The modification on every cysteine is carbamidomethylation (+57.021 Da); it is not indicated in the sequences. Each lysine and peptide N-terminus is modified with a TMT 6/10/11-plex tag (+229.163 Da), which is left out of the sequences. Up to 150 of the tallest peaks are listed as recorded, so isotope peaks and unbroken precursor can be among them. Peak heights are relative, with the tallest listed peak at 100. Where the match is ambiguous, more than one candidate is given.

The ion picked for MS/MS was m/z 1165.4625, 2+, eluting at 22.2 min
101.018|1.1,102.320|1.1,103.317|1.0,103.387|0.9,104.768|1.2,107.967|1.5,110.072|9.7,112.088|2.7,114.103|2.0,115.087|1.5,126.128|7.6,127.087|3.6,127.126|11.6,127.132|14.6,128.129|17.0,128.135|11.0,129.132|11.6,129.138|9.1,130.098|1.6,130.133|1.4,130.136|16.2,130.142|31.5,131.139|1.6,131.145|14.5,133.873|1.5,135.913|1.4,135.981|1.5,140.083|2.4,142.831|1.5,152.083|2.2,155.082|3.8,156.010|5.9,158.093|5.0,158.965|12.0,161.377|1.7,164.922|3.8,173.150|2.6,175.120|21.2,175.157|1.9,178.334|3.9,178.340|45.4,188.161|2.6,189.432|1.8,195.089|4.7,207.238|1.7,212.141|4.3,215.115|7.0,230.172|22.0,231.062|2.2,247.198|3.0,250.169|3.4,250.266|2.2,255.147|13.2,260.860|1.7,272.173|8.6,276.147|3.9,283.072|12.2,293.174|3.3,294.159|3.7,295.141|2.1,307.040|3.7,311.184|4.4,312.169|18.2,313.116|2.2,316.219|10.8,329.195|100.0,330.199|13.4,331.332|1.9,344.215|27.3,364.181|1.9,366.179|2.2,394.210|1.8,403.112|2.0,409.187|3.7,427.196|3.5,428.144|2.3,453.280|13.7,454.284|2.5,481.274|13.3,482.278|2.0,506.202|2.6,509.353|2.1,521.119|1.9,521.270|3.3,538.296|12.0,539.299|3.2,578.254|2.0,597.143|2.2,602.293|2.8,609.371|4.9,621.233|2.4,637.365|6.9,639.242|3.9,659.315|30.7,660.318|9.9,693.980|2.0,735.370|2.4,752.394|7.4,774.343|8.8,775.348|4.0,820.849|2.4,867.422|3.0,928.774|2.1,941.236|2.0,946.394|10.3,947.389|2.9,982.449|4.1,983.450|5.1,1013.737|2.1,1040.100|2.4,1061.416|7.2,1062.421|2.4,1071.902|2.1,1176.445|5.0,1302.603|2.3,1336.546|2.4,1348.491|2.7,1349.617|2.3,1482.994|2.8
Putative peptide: NHGVDDDGDDDGDDGGTDGPR - confident
Modified residues: only the fixed ones | Monoisotopic mass: 2328.9166 Da | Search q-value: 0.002 | Source protein: SPARC-like protein 1 (SPARCL1, Q14515) | Location: 334-354 | Neutral mass: 2328.910 Da
Fragment ions: 175.120 y1, 272.173 y2, 329.195 y3, 602.293 y6, 659.315 y7, 774.343 y8, 946.394 y10, 1061.416 y11, 1176.445 y12, 1348.491 y14, 344.215 b1, 481.274 b2, 538.296 b3, 637.365 b4, 752.394 b5, 867.422 b6, 982.449 b7, 158.093 y1-NH3, 255.147 y2-NH3, 311.184 y3-H2O, 312.169 y3-NH3, 427.196 y4-NH3, 521.270 b3-NH3, 735.370 b5-NH3, 316.219 a1, 453.280 a2, 609.371 a4, 127.087 GP-CO internal, 155.082 GP internal, 195.089 HG internal, 231.062 DD internal, 294.159 HGV internal, 403.112 DDDG internal, 409.187 HGVD internal, 110.072 imm H, 112.088 imm R-NH3, 230.172 tag ion, 126.128 reporter, 127.126 reporter, 127.132 reporter, 128.129 reporter, 128.135 reporter, 129.132 reporter, 129.138 reporter, 130.133 reporter, 130.136 reporter, 130.142 reporter, 131.139 reporter, 131.145 reporter, 330.199 y3 M+1, 454.284 a2 M+1, 482.278 b2 M+1, 539.299 b3 M+1, 660.318 y7 M+1, 775.348 y8 M+1, 947.389 y10 M+1, 983.450 b7 M+1, 1062.421 y11 M+1

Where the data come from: The study's record names Homo sapiens and Rattus norvegicus. Enzymatic digestion was performed using trypsin. Precursors were fragmented using HCD; instrument: Orbitrap Fusion Lumos.